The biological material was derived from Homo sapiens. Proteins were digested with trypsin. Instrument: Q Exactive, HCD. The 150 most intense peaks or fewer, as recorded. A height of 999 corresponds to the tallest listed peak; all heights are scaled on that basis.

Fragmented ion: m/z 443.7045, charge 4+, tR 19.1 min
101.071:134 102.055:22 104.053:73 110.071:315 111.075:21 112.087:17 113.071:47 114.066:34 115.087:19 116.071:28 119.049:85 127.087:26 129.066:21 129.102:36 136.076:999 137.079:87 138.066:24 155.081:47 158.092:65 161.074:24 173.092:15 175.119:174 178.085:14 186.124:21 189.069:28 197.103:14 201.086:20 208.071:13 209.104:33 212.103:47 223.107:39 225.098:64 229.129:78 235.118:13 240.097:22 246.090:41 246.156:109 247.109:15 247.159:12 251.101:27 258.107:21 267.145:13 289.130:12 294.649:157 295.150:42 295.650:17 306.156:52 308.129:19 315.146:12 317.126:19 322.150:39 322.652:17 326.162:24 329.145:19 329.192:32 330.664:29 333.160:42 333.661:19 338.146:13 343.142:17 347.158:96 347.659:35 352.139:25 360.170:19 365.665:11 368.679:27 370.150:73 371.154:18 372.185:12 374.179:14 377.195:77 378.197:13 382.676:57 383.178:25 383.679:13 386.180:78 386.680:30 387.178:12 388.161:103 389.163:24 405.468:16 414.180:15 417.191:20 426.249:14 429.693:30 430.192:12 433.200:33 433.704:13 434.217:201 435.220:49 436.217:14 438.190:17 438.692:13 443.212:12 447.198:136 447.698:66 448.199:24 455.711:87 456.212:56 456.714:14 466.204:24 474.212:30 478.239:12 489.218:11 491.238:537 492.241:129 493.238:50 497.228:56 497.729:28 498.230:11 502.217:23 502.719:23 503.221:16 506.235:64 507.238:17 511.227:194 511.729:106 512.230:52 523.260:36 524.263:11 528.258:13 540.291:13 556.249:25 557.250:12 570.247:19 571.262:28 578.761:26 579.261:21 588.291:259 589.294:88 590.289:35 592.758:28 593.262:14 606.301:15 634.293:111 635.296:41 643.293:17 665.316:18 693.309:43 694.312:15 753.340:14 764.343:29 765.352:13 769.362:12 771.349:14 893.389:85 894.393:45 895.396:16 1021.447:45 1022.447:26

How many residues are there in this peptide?
The peptide has 16 residues.

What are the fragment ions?
m/z 101.071: imm Q
m/z 102.055: imm E
m/z 104.053: imm M
m/z 110.071: imm H
m/z 111.075: imm H 13C
m/z 112.087: imm R-NH3
m/z 127.087: internal PG-CO
m/z 136.076: imm Y
m/z 137.079: imm Y 13C
m/z 155.081: internal PG
m/z 158.092: y1-NH3
m/z 161.074: internal GM-CO
m/z 173.092: internal AE-CO
m/z 175.119: y1
m/z 189.069: internal GM
m/z 197.103: internal SH-CO
m/z 201.086: internal AE
m/z 209.104: internal AH
m/z 212.103: internal PGG
m/z 223.107: a2
m/z 225.098: internal SH
m/z 229.129: y2-NH3
m/z 235.118: internal HP
m/z 240.097: internal EQ-H2O
m/z 246.090: internal GGM
m/z 246.156: y2
m/z 247.159: y2 13C
m/z 251.101: b2
m/z 258.107: internal EQ
m/z 294.649: y6^2
m/z 295.150: y6^2 13C
m/z 295.650: y6^2 13C2
m/z 306.156: internal HPA
m/z 317.126: internal GGMA
m/z 322.150: internal SHP
m/z 329.145: internal AEQ
m/z 338.146: internal HAE
m/z 343.142: internal PGGM
m/z 347.158: b6^2
m/z 347.659: b6^2 13C
m/z 360.170: a3
m/z 370.150: b3-H2O
m/z 371.154: b3-H2O 13C
m/z 377.195: y3
m/z 378.197: y3 13C
m/z 382.676: b7^2
m/z 383.178: b7^2 13C
m/z 383.679: b7^2 13C2
m/z 388.161: b3
m/z 389.163: b3 13C
m/z 414.180: internal PGGMA
m/z 417.191: y4-NH3
m/z 434.217: y4
m/z 435.220: y4 13C
m/z 438.190: b8-H2O^2
m/z 438.692: b8-H2O^2 13C
m/z 443.212: internal HPAH
m/z 447.198: b8^2
m/z 447.698: b8^2 13C
m/z 448.199: b8^2 13C2
m/z 466.204: internal HAEQ
m/z 474.212: y5-NH3
m/z 491.238: y5
m/z 492.241: y5 13C
m/z 502.217: b9-H2O^2
m/z 502.719: b9-H2O^2 13C
m/z 503.221: b9-H2O^2 13C2
m/z 506.235: internal PAHAE
m/z 507.238: internal PAHAE 13C
m/z 511.227: b9^2
m/z 511.729: b9^2 13C
m/z 512.230: b9^2 13C2
m/z 528.258: a5
m/z 556.249: b5
m/z 557.250: b5 13C
m/z 571.262: y6-NH3
m/z 588.291: y6
m/z 589.294: y6 13C
m/z 592.758: b10^2
m/z 593.262: b10^2 13C
m/z 634.293: internal PAHAEQ
m/z 635.296: internal PAHAEQ 13C
m/z 665.316: a6
m/z 693.309: b6
m/z 694.312: b6 13C
m/z 764.343: b7
m/z 765.352: b7 13C
m/z 893.389: b8
m/z 894.393: b8 13C
m/z 895.396: b8 13C2
m/z 1021.447: b9
m/z 1022.447: b9 13C

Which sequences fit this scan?
1) YSHPAHAEQYPGGMAR (prob. 99%)

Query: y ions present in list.
y1, y2, y3, y4, y5 and y6.

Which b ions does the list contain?
b2, b3, b5, b6, b7, b8, b9 and b10.